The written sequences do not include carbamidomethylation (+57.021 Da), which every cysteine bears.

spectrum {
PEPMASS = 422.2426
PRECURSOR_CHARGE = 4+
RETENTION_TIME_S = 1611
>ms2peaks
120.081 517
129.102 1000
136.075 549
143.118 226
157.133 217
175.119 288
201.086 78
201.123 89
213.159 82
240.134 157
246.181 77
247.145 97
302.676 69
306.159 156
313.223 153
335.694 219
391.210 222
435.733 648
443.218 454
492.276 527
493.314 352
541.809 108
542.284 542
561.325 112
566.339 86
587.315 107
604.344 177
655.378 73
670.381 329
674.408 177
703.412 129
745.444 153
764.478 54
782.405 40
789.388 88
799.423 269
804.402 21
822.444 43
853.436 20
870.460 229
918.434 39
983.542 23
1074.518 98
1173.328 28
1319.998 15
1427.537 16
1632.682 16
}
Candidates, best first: {"KLAYQVLAEKVHMR": 0.99}
Mods: none | Chemical formula: C76H128N22O19S | Share of listed intensity explained: 59% | Cleavages seen: 10 of 13 | Protein match: Condensin complex subunit 3 (NCAPG, Q9BPX3) | Residues: 226-239 | Species: Homo sapiens | Order taken from the database: K1-A3, Y4-Q5
Matched peaks: immonium Y 136.075, y1 175.119, internal-AE 201.086, internal-VL 213.159, b5++ 302.676, y2 306.159, b3 313.223, y5++ 335.694, y6-H2O++ 391.210, y7++ 435.733, y3 443.218, y8++ 492.276, y9++ 541.809, y4 542.284, b5-NH3 587.315, b5 604.344, y5 670.381, b6 703.412, y6 799.423, y7-NH3 853.436, y7 870.460, y8 983.542

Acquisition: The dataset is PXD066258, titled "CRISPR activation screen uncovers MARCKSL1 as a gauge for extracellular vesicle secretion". This one is from Homo sapiens. The proteins had been digested by trypsin. Method used for fragmentation: HCD.